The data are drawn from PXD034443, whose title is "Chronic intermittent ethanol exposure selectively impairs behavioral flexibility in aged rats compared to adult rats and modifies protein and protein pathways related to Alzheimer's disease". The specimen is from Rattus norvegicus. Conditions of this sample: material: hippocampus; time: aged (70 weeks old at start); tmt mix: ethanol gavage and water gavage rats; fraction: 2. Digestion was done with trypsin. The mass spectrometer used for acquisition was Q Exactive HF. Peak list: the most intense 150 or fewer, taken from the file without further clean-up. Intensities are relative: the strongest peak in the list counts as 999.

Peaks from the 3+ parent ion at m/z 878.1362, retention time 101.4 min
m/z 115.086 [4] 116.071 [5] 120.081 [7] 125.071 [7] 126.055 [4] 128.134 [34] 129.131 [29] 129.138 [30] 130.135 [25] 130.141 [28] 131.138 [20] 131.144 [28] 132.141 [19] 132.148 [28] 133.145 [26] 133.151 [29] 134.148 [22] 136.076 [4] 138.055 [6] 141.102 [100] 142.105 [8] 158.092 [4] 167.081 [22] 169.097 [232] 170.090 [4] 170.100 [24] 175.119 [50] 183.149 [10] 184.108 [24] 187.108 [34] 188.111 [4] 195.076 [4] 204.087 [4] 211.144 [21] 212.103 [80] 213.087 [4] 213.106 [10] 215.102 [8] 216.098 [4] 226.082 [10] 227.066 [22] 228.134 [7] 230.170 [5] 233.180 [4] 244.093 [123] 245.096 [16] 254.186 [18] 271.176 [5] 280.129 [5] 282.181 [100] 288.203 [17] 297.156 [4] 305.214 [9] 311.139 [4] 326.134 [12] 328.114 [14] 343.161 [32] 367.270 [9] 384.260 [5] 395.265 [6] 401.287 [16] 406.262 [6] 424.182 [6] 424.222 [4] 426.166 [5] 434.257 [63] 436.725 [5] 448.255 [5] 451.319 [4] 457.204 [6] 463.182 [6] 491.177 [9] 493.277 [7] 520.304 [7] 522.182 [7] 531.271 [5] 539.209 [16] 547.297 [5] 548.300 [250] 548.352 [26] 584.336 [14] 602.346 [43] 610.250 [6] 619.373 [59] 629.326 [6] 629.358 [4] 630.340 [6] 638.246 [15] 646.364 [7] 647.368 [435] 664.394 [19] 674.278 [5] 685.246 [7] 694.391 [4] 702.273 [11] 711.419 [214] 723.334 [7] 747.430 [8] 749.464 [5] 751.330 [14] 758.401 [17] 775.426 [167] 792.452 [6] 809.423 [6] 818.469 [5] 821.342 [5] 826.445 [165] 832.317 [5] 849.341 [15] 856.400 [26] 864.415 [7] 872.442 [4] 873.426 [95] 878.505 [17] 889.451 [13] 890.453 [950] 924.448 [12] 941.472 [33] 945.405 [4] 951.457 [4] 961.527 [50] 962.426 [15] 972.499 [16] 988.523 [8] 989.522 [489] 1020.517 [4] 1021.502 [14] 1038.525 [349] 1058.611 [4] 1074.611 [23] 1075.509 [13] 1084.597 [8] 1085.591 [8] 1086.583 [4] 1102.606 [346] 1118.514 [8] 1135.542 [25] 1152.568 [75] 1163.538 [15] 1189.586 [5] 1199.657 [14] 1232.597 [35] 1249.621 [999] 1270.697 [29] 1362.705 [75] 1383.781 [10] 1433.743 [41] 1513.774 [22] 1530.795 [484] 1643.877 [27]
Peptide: (tmtpro)-ENVQDVLPALPNPDDYFLLR - 0.99
Chemical formula: C114[13C]7H187N27[15N]2O36
Calculated monoisotopic mass: 2631.3869 Da
Explained intensity: 94%
Backbone bonds with an ion: 19 of 19
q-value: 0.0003
Observed mass: 2631.387 Da
Order not shown by the fragments: none
Interpreted peaks:
y1+	175.12
y2+	288.20
y3+	401.29
y4+	548.35
y5+	711.42
y6+	826.45
y7+	941.47
y8+	1038.53
y9+	1152.57
y10+	1249.62
y11+	1362.71
y12+	1433.74
y13+	1530.80
y14+	1643.88
b1+	434.26
b2+	548.30
b3+	647.37
b4+	775.43
b5+	890.45
b6+	989.52
b7+	1102.61
b8+	1199.66
b9+	1270.70
b10+	1383.78
y1-NH3+	158.09
y2-NH3+	271.18
y3-NH3+	384.26
y5-NH3+	694.39
y6-NH3+	809.42
y7-NH3+	924.45
y8-H2O+	1020.52
y8-NH3+	1021.50
y9-NH3+	1135.54
y10-NH3+	1232.60
y13-NH3+	1513.77
b2-NH3+	531.27
b3-H2O+	629.36
b3-NH3+	630.34
b4-NH3+	758.40
b5-H2O+	872.44
b5-NH3+	873.43
b6-NH3+	972.50
b7-H2O+	1084.60
a1+	406.26
a2+	520.30
a3+	619.37
a4+	747.43
a6+	961.53
a7+	1074.61
internal PA-CO	141.10
internal PA	169.10
internal LP-CO	183.15
internal PN-CO	184.11
internal DV-CO	187.11
internal LP	211.14
internal PN	212.10
internal PD	213.09
internal DV	215.10
internal QD-CO	216.10
internal VQ	228.13
internal QD	244.09
internal LPA	282.18
internal YF	311.14
internal PDD	328.11
internal VQD	343.16
internal LPAL	395.27
internal PNPD	424.18
internal YFL	424.22
internal DYF	426.17
internal NVQD	457.20
internal PDDY	491.18
internal PALPN	493.28
internal PNPDD	539.21
internal PDDYF	638.25
internal PNPDDY	702.27
internal PDDYFL	751.33
imm. F	120.08
imm. Y	136.08
whole tag	305.21
reporter	128.13
reporter	129.13
reporter	129.14
reporter	130.14
reporter	130.14
reporter	131.14
reporter	131.14
reporter	132.14
reporter	132.15
reporter	133.15
reporter	133.15
reporter	134.15
internal PA-CO isotope	142.11
internal PA isotope	170.10
internal DV-CO isotope	188.11
internal PN isotope	213.11
internal QD isotope	245.10
b7-H2O+ isotope	1085.59